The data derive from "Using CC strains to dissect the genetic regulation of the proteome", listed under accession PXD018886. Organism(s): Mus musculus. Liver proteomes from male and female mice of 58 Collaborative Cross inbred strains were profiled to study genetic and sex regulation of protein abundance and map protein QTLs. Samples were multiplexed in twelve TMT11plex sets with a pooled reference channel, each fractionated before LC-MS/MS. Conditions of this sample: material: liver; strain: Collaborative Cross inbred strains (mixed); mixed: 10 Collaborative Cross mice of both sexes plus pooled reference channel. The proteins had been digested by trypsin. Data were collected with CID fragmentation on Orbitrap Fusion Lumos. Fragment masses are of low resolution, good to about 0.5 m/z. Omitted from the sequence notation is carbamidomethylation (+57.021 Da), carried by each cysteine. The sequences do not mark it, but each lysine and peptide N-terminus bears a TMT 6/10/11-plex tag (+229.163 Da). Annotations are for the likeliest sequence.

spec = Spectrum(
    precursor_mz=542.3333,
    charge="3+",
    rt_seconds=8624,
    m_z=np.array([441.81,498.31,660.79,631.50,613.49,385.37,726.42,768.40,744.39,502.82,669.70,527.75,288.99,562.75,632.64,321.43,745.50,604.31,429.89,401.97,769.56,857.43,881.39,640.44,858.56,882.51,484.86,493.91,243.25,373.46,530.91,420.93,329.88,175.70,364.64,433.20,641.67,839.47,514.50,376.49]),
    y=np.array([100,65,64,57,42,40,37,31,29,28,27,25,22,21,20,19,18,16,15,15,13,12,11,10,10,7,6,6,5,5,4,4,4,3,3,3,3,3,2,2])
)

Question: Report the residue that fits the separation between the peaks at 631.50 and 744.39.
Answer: The residue matching the gap of 112.89 is leucine or isoleucine (L/I), residue mass 113.08.

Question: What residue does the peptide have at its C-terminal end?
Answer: R = arginine.

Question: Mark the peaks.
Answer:
- b7²⁺, 498.31
- b8²⁺, 562.75
- y5, 631.50
- y5 13C, 632.64
- b4, 640.44
- b10-H2O²⁺, 660.79
- b10²⁺, 669.70
- b11²⁺, 726.42
- y6, 744.39
- y6 13C, 745.50
- b5, 768.40
- b5 13C, 769.56
- y7-H2O, 839.47
- y7, 857.43
- b6, 881.39
- b6 13C, 882.51

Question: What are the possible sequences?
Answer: APELQLLETLLR
Confidence: 0.99
Also possible: nothing close

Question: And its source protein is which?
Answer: Uncharacterized protein C2orf72 homolog (Q9CYS6), residues 149 to 160; it is shared, with other genes numbering 1.

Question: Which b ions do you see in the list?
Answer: b4, b5, b6, b7, b8, b10 and b11.